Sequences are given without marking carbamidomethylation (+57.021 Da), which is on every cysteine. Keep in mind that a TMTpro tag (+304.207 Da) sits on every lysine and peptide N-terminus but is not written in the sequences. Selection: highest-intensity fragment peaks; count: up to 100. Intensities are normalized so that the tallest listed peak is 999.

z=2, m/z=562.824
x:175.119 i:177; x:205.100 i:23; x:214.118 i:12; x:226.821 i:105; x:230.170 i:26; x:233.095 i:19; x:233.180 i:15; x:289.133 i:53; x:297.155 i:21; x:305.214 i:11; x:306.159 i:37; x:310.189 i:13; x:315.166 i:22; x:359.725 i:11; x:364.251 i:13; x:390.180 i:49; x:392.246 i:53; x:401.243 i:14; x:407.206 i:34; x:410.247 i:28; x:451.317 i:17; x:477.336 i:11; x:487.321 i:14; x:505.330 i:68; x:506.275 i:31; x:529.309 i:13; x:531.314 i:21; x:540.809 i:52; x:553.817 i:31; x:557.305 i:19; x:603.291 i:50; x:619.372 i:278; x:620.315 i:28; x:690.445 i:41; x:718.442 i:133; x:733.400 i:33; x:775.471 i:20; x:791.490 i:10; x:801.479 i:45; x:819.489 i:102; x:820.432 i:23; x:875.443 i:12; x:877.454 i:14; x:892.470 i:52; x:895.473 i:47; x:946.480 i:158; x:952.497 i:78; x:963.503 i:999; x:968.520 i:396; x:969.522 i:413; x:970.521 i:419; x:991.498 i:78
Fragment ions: y1 at 175.12; y2 at 306.16; y3 at 407.21; y4 at 506.28; y5 at 620.32; y6 at 733.40; b1 at 392.25; b2 at 505.33; b3 at 619.37; b4 at 718.44; b5 at 819.49; y2-NH3 at 289.13; y3-NH3 at 390.18; y5-NH3 at 603.29; b2-H2O at 487.32; b5-H2O at 801.48; a1 at 364.25; a2 at 477.34; a4 at 690.45; a5 at 791.49; prec-H2O++ at 553.82; internal-NVT-H2O at 297.16; internal-NVT at 315.17; cleaved tag at 305.21
First choice: SINVTMR (secure, 99%)
Formula: C41[13C]7H86N12[15N]2O14S
Intensity explained: 30%
Bonds covered: 6 of 6
Neutral mass: 1123.633 Da
Order not shown by the fragments: none

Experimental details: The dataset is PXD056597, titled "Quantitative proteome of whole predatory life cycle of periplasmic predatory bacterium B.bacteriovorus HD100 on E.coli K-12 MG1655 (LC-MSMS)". The sample derives from Bdellovibrio bacteriovorus HD100. Experimental condition: strain: HD100 and K-12 MG1655; material: cell pellet; genotype: wild type; medium: Ca/HEPES buffer. The digest was prepared with trypsin. MS used: Orbitrap Fusion Lumos.